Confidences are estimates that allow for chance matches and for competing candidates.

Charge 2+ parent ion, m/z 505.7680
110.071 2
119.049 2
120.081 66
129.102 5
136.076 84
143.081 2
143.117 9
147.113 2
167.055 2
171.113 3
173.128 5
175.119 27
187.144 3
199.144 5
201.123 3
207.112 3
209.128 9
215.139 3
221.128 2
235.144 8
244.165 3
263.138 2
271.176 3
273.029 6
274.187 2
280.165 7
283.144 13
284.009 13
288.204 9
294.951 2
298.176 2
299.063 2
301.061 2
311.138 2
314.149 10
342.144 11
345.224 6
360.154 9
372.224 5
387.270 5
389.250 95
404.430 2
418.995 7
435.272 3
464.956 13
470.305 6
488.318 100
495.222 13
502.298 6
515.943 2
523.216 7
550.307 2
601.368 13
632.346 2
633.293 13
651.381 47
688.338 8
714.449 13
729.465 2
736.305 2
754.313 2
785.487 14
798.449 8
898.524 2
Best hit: [Gln->pyro-Glu]-QTFYVTLR
Assignment confidence: very strong, 99%
Modifications: cyclisation to pyroglutamate on the N-terminus | Formula: C48H71N11O13 | Explained intensity: 72% | Taxon: Homo sapiens | Neutral mass: 1009.521 Da | Order not shown by the fragments: Q1-T2
Fragment matches:
110.071 2 n/a
119.049 2 n/a
120.081 66 imm F
129.102 5 n/a
136.076 84 imm Y
143.081 2 n/a
143.117 9 n/a
147.113 2 n/a
167.055 2 n/a
171.113 3 n/a
173.128 5 int. VT-CO
175.119 27 y1
187.144 3 int. TL-CO
199.144 5 n/a
201.123 3 int. VT
207.112 3 n/a
209.128 9 n/a
215.139 3 int. TL
221.128 2 n/a
235.144 8 int. YV-CO
244.165 3 n/a
263.138 2 int. YV
271.176 3 y2-NH3
273.029 6 n/a
274.187 2 n/a
280.165 7 n/a
283.144 13 int. FY-CO
284.009 13 n/a
288.204 9 y2
294.951 2 n/a
298.176 2 n/a
299.063 2 n/a
301.061 2 n/a
311.138 2 int. FY
314.149 10 n/a
342.144 11 b3-H2O
345.224 6 n/a
360.154 9 b3
372.224 5 y3-NH3
387.270 5 n/a
389.250 95 y3
404.430 2 n/a
418.995 7 n/a
435.272 3 n/a
464.956 13 n/a
470.305 6 y4-H2O
488.318 100 y4
495.222 13 a4
502.298 6 n/a
515.943 2 n/a
523.216 7 b4
550.307 2 n/a
601.368 13 n/a
632.346 2 n/a
633.293 13 n/a
651.381 47 y5
688.338 8 n/a
714.449 13 n/a
729.465 2 n/a
736.305 2 n/a
754.313 2 n/a
785.487 14 n/a
798.449 8 y6
898.524 2 n/a

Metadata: Sample origin: Homo sapiens. Proteins were digested with trypsin. Fragmentation was carried out by HCD.